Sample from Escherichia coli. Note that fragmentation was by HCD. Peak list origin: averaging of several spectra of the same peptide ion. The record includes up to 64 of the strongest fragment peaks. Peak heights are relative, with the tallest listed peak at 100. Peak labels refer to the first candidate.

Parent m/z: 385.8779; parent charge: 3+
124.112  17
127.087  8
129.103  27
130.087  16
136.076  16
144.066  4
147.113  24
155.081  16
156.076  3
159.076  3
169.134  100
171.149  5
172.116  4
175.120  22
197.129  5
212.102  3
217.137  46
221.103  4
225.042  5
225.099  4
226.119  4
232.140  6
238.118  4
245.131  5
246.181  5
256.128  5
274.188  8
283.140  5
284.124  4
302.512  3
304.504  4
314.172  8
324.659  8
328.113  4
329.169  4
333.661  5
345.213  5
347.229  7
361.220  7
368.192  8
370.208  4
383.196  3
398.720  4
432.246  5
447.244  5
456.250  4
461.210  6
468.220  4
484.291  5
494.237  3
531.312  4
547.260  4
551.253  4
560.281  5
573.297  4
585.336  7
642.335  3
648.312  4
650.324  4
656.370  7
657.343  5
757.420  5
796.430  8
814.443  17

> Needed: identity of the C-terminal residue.
Lysine, i.e. K.

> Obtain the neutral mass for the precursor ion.
The value is 1154.612 Da, the product of (m/z − 1.00728) and 3.

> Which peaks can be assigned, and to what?
ion	m/z
y1	147.113
y2	246.181
y3	347.229
y4	484.291
y5	585.336
y6	656.370
y7	757.420
y8	814.443
y9++	456.250
y9+++	304.504
b2	245.131
y1-H2O	129.103
y1-NH3	130.087
y7-H2O++	370.208
y8-H2O	796.430
y8-H2O++	398.720
y9-H2O++	447.244
a2	217.137
internal PGT-H2O	238.118
internal PGT	256.128

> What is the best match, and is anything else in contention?
IMPGTATHTVK (prob. 0.99)